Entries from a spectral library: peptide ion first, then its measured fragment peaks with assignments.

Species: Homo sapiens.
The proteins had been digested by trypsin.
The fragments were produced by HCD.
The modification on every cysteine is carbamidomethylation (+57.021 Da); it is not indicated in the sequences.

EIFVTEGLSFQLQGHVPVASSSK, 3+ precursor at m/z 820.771
120.082/0.616 (imm(F))
197.130/0.120 (VP internal)
215.141/0.773 (a2)
219.151/0.220 (FV-CO internal)
225.126/0.111 (b2-H2O)
231.100/0.087 (TE internal)
243.136/0.482 (b2)
247.146/0.091 (FV internal)
288.121/0.113 (TEG internal)
321.179/0.104 (y3)
330.183/0.051
372.195/0.301 (b3-H2O)
390.204/0.322 (b3)
408.210/0.156 (y4)
443.269/0.050
479.251/0.172 (y5)
554.303/0.045
572.316/0.050 (b5-H2O)
657.352/0.066 (y7-H2O)
675.372/1.000 (y7)
734.391/0.047 (y14-NH3²⁺)
742.901/0.157 (y14²⁺)
774.442/0.180 (y8)
786.417/0.386 (y15²⁺)
842.959/0.122 (y16²⁺)
871.468/0.514 (y17²⁺)
911.501/0.134 (y9)
935.989/0.234 (y18²⁺)
968.519/0.279 (y10)
977.510/0.106 (y19-H2O²⁺)
986.518/0.888 (y19²⁺)
1036.054/0.214 (y20²⁺)
1079.557/0.125 (y11-NH3)
1096.582/0.135 (y11)
1109.584/0.206 (y21²⁺)
1198.613/0.069
1209.674/0.211 (y12)
1297.677/0.144
1337.723/0.093 (y13)
1484.780/0.082 (y14)
Assignment confidence: high

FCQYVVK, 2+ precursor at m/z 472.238
120.080/1.000 (imm(F))
129.102/0.145 (y1-H2O)
130.086/0.147 (y1-NH3)
133.043/0.043 (imm(C(cam)))
136.075/0.058 (imm(Y))
147.112/0.217 (y1)
165.102/0.185
175.119/0.152
191.117/0.074
219.149/0.181
246.181/0.107 (y2)
264.134/0.042 (QY-CO internal)
276.101/0.049
289.096/0.144 (CQ internal)
292.129/0.073 (QY internal)
294.181/0.084
295.110/0.042
308.106/0.070 (b2)
342.176/0.058
345.248/0.069 (y3)
389.249/0.042
391.196/0.112 (QYV internal)
405.143/0.045
405.212/0.040
428.260/0.088
436.162/0.066 (b3)
452.158/0.185 (CQY internal)
454.275/0.068
455.260/0.108
508.311/0.071 (y4)
534.254/0.056
551.228/0.075 (CQYV internal)
551.280/0.043
619.344/0.071 (y5-NH3)
634.318/0.141
636.368/0.059 (y5)
698.316/0.142
781.386/0.160
796.399/0.134 (y6)
845.382/0.096
Assignment confidence: high

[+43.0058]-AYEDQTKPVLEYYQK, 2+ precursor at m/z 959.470
101.071/0.171 (imm(Q))
110.072/0.176
120.081/0.104
129.103/0.433 (y1-H2O)
130.087/0.184 (y1-NH3)
136.076/1.000 (imm(Y))
147.113/0.307 (y1)
175.119/0.175
226.118/0.193
230.150/0.109 (TK internal)
235.108/0.140
244.093/0.106 (DQ internal)
257.161/0.169 (y2-H2O)
258.144/0.362 (y2-NH3)
275.170/0.140 (y2)
278.114/0.221 (b2)
292.128/0.116 (YQ internal)
293.112/0.105 (YE internal)
325.186/0.154
407.153/0.116 (b3)
408.143/0.106 (YED internal)
438.241/0.165 (y3)
601.299/0.233 (y4)
602.315/0.134 (PVLEY internal)
607.319/0.116
706.385/0.112
730.321/0.120
843.428/0.125 (y6)
872.963/0.109
937.966/0.165
942.477/0.121 (y7)
950.949/0.195 (prec-NH3²⁺)
1039.547/0.667 (y8)
1042.555/0.340
1044.504/0.215
1167.651/0.163 (y9)
1256.696/0.126
1257.665/0.106
1268.683/0.105 (y10)
1419.737/0.107
Assignment confidence: high

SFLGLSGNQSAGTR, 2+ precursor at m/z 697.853
120.081/0.107 (imm(F))
143.118/0.038 (LG-CO internal)
171.113/0.056 (LG internal)
175.119/0.053 (y1)
207.113/0.600 (a2)
233.165/0.035
235.108/0.368 (b2)
240.134/0.047 (GLS-H2O internal)
258.145/0.064 (GLS internal)
274.118/0.033
275.176/0.062
303.170/0.111
330.181/0.088 (b3-H2O)
333.188/0.109 (y3)
342.180/0.044
346.177/0.032
348.191/0.046 (b3)
359.208/0.047
377.219/0.044 (a4)
387.203/0.133 (b4-H2O)
404.226/0.095 (y4)
405.214/0.104 (b4)
416.256/0.035
473.280/0.037
474.232/0.033 (y5-NH3)
490.300/0.037 (a5)
491.255/0.148 (y5)
518.298/0.031 (b5)
619.316/0.097 (y6)
733.359/0.107 (y7)
773.356/0.036 (y8-NH3)
790.380/0.536 (y8)
859.403/0.051 (y9-H2O)
860.387/0.065 (y9-NH3)
877.412/1.000 (y9)
990.494/0.156 (y10)
1029.506/0.039 (y11-H2O)
1030.499/0.050 (y11-NH3)
1047.517/0.566 (y11)
1160.602/0.086 (y12)
Assignment confidence: high

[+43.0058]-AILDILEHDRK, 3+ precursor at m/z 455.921
102.128/0.161
103.131/0.295
110.072/0.040 (imm(H))
115.050/0.360 (b1)
129.102/0.116 (y1-H2O)
147.113/0.072 (y1)
157.133/1.000
166.810/0.044
169.133/0.048
183.113/0.166
185.128/0.185
199.180/0.345 (IL-CO internal)
200.139/0.093 (a2)
201.123/0.416 (LD-CO internal)
226.155/0.117
227.175/0.129 (IL internal)
228.134/0.260 (b2)
229.118/0.444 (LD internal)
243.134/0.040 (LE internal)
297.192/0.048
303.214/0.324 (y2)
342.202/0.519 (ILD internal)
418.241/0.184 (y3)
422.956/0.060
427.204/0.056
427.291/0.058
429.089/0.079
513.272/0.069 (y8²⁺)
555.299/0.495 (y4)
556.245/0.066
569.814/0.156 (y9²⁺)
669.332/0.064
684.342/0.701 (y5)
779.418/0.048 (y6-H2O)
795.452/0.055
797.426/0.714 (y6)
836.412/0.081
910.509/0.205 (y7)
1010.529/0.070
1025.535/0.259 (y8)
Assignment confidence: high